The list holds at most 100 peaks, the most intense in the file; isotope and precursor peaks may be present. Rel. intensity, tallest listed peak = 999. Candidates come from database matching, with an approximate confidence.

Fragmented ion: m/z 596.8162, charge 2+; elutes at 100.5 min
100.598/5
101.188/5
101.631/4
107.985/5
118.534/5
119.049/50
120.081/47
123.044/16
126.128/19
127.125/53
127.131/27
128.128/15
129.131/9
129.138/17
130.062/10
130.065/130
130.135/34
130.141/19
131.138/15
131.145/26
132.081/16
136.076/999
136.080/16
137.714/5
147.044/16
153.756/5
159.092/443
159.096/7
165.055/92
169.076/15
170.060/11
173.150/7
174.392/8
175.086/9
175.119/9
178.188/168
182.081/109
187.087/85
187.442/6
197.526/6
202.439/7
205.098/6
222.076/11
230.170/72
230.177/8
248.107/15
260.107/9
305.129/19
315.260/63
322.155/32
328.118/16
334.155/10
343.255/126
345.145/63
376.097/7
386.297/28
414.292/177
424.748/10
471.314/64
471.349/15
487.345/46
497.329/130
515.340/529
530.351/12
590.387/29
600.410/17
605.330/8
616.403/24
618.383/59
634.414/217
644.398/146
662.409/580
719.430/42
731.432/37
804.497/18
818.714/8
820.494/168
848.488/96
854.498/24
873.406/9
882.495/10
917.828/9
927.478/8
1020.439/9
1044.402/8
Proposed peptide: [+229.1629]-LATFWYY (99%)
Formula: C59[13C]4H82N9[15N]O13
Theoretical neutral mass: 1191.6167 Da
Explained intensity: 77%
Bond coverage: 6 of 6
Neutral mass: 1191.618 Da
Cleavage: one end was not made by the enzyme
Peak assignments:
m/z 120.08: imm F
m/z 126.13: reporter
m/z 127.13: reporter
m/z 127.13: reporter
m/z 128.13: reporter
m/z 129.13: reporter
m/z 129.14: reporter
m/z 130.14: reporter
m/z 130.14: reporter
m/z 131.14: reporter
m/z 131.15: reporter
m/z 136.08: imm Y
m/z 159.09: imm W
m/z 182.08: y1
m/z 230.17: cleaved tag
m/z 315.26: a1
m/z 334.16: FW internal
m/z 343.26: b1
m/z 345.15: y2
m/z 386.30: a2
m/z 414.29: b2
m/z 487.35: a3
m/z 497.33: b3-H2O
m/z 515.34: b3
m/z 634.41: a4
m/z 644.40: b4-H2O
m/z 662.41: b4
m/z 820.49: a5
m/z 848.49: b5

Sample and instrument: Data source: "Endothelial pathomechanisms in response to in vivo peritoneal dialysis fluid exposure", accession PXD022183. Taxon: Homo sapiens. The protease here was trypsin. MS/MS on Q Exactive, fragmentation by HCD.